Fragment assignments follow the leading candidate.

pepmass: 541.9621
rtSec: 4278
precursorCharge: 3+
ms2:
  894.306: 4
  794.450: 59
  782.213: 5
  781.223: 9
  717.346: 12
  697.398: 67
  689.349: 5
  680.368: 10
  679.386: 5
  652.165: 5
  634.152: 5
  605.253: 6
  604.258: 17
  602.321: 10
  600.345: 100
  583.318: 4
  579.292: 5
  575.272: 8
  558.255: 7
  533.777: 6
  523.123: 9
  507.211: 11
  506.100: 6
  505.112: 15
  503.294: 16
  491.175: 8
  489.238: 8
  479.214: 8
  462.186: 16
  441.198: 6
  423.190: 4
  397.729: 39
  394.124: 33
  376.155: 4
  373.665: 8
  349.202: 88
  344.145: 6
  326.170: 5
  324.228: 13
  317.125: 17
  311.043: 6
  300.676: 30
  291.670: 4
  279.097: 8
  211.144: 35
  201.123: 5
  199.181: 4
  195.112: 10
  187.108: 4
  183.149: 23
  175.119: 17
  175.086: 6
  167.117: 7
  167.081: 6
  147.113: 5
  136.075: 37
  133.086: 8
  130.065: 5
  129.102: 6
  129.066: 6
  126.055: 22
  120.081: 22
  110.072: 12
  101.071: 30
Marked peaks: [(175.119, "y1"), (503.294, "y5"), (600.345, "y6"), (300.676, "y6++"), (697.398, "y7"), (349.202, "y7++"), (794.450, "y8"), (397.729, "y8++"), (279.097, "b2"), (394.124, "b3"), (507.211, "b4"), (604.258, "b5"), (717.346, "b6"), (583.318, "y6-NH3"), (291.670, "y6-H2O++"), (679.386, "y7-H2O"), (680.368, "y7-NH3"), (479.214, "a4"), (689.349, "a6"), (167.117, "int(PP-CO)"), (183.149, "int(LP-CO)"), (195.112, "int(PP)"), (201.123, "int(TV)"), (211.144, "int(LP)"), (324.228, "int(LPL)"), (326.170, "int(DLP)"), (344.145, "int(DDL)"), (441.198, "int(DDLP)"), (136.075, "Y immonium")]
Assignment: YDDLPLLPPPGTVAR (99%)
Chemical formula: C75H118N18O22 | Theoretical neutral mass: 1622.8668 Da | Bonds covered: 10 of 14 | Measured neutral mass: 1622.864 Da | Residues the ladder does not order: Y1-D2, G11-A14

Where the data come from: Enzyme used for proteolysis: trypsin. For these measurements the instrument was Q Exactive HF and fragmentation was done by HCD.